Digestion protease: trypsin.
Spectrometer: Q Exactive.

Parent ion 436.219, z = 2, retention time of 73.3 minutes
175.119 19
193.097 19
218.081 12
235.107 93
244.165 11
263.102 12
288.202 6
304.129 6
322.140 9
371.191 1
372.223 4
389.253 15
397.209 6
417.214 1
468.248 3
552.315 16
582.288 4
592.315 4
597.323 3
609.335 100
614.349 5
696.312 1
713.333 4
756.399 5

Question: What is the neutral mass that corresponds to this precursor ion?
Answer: It is 870.423 Da, since (m/z − 1.00728) × 2 gives that value.

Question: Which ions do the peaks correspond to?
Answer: y5 609.335 | a2 235.107 | y1 175.119 | b2 263.102 | internal YTG 322.140 | y2 288.202 | internal YTG-H2O 304.129 | y6 756.399 | y5-NH3 592.315

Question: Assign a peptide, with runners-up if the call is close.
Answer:
#1 DFYTGLR, fairly confident

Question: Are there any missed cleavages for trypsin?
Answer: Missed sites: 0.

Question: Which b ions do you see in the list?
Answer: b2.

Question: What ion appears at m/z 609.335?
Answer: You are looking at y5 at m/z 609.335, which corresponds to the last 5 residues (YTGLR), charge 1+.

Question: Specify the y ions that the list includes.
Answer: y1, y2, y5 and y6.